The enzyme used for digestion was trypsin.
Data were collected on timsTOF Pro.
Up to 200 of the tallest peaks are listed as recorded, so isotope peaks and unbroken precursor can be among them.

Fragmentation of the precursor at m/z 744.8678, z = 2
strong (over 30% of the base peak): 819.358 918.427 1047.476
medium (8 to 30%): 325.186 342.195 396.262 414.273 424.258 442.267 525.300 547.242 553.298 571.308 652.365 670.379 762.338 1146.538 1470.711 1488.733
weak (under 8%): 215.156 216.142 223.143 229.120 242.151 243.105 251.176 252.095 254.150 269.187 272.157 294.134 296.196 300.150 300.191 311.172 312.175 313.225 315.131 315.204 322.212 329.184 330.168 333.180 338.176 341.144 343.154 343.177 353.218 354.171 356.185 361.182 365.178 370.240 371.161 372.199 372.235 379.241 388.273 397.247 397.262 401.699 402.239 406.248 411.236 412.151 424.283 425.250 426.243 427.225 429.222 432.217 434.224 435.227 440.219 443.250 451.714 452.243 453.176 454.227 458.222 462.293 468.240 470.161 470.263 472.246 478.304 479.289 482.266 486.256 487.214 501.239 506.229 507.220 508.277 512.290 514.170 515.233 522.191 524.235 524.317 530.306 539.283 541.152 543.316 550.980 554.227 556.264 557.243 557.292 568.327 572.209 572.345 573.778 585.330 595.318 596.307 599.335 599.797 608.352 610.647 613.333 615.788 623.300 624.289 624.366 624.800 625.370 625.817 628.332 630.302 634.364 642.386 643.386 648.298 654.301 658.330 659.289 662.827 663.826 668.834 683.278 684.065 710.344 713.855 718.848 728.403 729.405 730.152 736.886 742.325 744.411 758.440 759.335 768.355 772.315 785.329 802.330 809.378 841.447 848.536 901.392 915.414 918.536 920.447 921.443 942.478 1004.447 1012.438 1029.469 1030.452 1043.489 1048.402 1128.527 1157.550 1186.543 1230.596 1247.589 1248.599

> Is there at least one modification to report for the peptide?
No, nothing to report.

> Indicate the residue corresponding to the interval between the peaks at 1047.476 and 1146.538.
A difference of 99.062 is observed; it matches valine (V), residue mass 99.068.

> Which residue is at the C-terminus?
R, arginine.

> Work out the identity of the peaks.
361.182 y3 +EGR, 432.217 y4 +A, 547.242 y5 +D, 648.298 y6 +T, 762.338 y7 +N, 819.358 y8 +G, 918.427 y9 +V, 1047.476 y10 +E, 524.235 y10++, 1146.538 y11 +V, 573.778 y11++, 1247.589 y12 +T, 624.289 y12++, 242.151 b3 +AGL, 442.267 b5 +TV, 571.308 b6 +E, 670.379 b7 +V, 841.447 b9 +GN, 942.478 b10 +T, 343.177 y3-H2O, 802.330 y8-NH3, 901.392 y9-NH3, 1029.469 y10-H2O, 1030.452 y10-NH3, 515.233 y10-H2O++, 1128.527 y11-H2O, 615.788 y12-NH3++, 325.186 b4-H2O, 424.258 b5-H2O, 553.298 b6-H2O, 652.365 b7-H2O, 414.273 a5, 543.316 a6, 642.386 a7, 1488.733 precursor, 229.120 internal VE, 330.168 internal TVE, 443.250 internal LTVE, 1248.599 y12 13C

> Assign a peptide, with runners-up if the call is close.
AGLTVEVGNTDAEGR (near certain, 99%)

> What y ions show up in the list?
y3, y4, y5, y6, y7, y8, y9, y10, y11 and y12.

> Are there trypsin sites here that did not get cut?
Zero.

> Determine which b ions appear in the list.
b3, b5, b6, b7, b9 and b10.

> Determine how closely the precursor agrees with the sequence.
The expected m/z is 744.8681, making the error -0.4 ppm.